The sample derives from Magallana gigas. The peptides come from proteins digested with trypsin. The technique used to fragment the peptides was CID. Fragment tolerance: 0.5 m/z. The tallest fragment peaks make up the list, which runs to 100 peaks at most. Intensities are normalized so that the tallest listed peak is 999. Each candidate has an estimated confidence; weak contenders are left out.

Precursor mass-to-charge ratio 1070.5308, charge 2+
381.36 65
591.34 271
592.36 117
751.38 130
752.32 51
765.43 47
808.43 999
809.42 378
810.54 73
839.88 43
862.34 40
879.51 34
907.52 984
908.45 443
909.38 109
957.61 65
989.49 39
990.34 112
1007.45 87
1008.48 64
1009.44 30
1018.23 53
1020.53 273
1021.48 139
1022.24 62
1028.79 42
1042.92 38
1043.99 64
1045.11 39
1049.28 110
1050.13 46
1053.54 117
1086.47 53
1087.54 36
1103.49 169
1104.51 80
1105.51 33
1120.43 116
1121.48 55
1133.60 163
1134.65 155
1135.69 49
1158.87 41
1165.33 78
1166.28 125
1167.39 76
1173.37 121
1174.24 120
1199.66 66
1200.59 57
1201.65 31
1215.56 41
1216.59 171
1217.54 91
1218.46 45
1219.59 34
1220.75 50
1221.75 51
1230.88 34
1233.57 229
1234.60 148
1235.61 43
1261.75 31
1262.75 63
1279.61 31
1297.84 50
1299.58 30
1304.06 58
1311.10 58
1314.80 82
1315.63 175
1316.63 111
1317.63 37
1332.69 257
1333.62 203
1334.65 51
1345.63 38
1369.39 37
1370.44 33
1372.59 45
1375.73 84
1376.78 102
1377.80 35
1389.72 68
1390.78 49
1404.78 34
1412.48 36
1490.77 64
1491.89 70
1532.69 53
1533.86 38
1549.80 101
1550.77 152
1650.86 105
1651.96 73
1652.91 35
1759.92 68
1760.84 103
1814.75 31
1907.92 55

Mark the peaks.
591.34 = y5, 751.38 = y6, 808.43 = y7, 907.52 = y8, 1020.53 = y9, 1133.60 = y10, 1261.75 = y11, 1375.73 = y12, 1490.77 = y13, 1650.86 = y14, 765.43 = b6, 879.51 = b7, 1007.45 = b8, 1120.43 = b9, 1233.57 = b10, 1332.69 = b11, 1389.72 = b12, 1549.80 = b13, 1759.92 = b15, 862.34 = b7-NH3, 989.49 = b8-H2O, 990.34 = b8-NH3, 1103.49 = b9-NH3, 1215.56 = b10-H2O, 1216.59 = b10-NH3, 1315.63 = b11-NH3, 1372.59 = b12-NH3, 1532.69 = b13-NH3, 592.36 = y5 iso1, 752.32 = y6 iso1, 809.42 = y7 iso1, 908.45 = y8 iso1, 1008.48 = b8 iso1, 1021.48 = y9 iso1, 1104.51 = b9-NH3 iso1, 1121.48 = b9 iso1, 1217.54 = b10-NH3 iso1, 1234.60 = b10 iso1, 1316.63 = b11-NH3 iso1, 1333.62 = b11 iso1, 1390.78 = b12 iso1, 1491.89 = y13 iso1, 1533.86 = b13-NH3 iso1, 1651.96 = y14 iso1

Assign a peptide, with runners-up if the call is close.
#1 LNVYC(+57.02)DNQLIVGC(+57.02)PISFK (99%)

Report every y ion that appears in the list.
y5, y6, y7, y8, y9, y10, y11, y12, y13 and y14.

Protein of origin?
Calponin-homology (CH) domain-containing protein (A0A8W8IQJ7), residues 419 to 436; number of other genes with the same peptide: 2.

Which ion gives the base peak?
The annotation at m/z 808.43 is y7, which stands for the last 7 residues (GCPISFK), charge 1+.

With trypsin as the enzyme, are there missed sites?
None were missed.